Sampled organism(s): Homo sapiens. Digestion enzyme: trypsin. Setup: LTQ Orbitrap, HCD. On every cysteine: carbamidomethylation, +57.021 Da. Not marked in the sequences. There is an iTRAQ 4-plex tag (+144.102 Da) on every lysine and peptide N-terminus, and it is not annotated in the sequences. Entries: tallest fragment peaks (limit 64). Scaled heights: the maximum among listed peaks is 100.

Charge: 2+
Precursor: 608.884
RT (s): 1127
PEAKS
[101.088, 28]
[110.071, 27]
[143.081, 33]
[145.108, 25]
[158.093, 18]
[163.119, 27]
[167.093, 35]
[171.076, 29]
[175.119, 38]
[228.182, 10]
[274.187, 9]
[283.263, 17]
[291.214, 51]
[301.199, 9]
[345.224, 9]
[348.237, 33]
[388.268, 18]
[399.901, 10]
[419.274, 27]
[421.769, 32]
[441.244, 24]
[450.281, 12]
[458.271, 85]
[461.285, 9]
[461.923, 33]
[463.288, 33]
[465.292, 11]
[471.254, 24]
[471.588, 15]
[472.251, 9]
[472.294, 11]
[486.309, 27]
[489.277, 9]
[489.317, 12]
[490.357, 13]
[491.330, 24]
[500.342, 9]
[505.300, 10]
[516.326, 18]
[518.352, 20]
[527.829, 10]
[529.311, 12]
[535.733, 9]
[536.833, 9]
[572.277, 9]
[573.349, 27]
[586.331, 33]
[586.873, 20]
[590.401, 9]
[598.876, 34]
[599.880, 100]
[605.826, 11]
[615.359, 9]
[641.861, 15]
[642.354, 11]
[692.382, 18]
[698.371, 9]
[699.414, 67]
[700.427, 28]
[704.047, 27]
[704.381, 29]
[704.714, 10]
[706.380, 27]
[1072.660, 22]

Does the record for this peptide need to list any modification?
None.

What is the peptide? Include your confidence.
TKPLNTVR (very high)

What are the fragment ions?
prec-H2O++ at 599.880, y6 at 699.414, y1 at 175.119, b6-H2O++ at 463.288, b5++ at 421.769, y7++ at 486.309, tag ion at 145.108, b2 at 518.352, y1-NH3 at 158.093, a2 at 490.357, b6++ at 472.294, y4-NH3 at 472.251, b2-H2O at 500.342, y2 at 274.187, y4 at 489.277

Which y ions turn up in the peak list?
y1, y2, y4, y6 and y7.

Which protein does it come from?
Collagen alpha-1(XII) chain (COL12A1, Q99715), residues 1841 to 1848.

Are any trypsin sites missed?
Missed cleavages: none.